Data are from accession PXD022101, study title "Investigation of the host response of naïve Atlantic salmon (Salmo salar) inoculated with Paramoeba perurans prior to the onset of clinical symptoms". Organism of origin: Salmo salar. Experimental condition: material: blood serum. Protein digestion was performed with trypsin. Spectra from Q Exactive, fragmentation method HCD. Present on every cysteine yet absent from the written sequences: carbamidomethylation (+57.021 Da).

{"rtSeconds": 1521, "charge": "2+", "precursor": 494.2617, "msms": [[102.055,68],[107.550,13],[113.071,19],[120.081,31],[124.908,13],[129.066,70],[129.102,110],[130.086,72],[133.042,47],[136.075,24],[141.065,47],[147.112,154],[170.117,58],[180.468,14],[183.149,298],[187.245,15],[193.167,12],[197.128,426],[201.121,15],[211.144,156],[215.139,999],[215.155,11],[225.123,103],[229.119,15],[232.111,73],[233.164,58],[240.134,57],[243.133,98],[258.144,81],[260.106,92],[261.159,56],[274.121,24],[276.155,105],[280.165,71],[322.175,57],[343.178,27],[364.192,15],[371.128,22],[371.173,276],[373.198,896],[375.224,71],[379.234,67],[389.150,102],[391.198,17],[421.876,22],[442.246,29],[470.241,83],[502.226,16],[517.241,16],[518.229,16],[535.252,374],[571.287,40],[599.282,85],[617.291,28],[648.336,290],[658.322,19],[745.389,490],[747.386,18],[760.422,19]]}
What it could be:
1) ELPLCVEK	99%
Mods: only the fixed ones; Formula: C43H74N10O14S; Share of listed intensity explained: 80%; Backbone bonds with an ion: 6 of 7; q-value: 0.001; Organism: Salmo salar; Residues the ladder does not order: E1-L2
Peaks accounted for:
a2 215.139
y6²⁺ 373.198
y6 745.389
y4 535.252
LP-CO internal 183.149
y5 648.336
PLC internal 371.173
LP internal 211.144
y1 147.112
y1-H2O 129.102
y2 276.155
b2-H2O 225.123
CVE internal 389.150
b2 243.133
CV internal 260.106
PLCVE internal 599.282
PLCV internal 470.241
y2-H2O 258.144
CV-CO internal 232.111
y1-NH3 130.086
y3 375.224
a1 102.055
b3-H2O 322.175
imm. C(cam) 133.042
LC internal 274.121
y4-H2O 517.241
y4-NH3 518.229
VE internal 229.119
VE-CO internal 201.121
y6-H2O²⁺ 364.192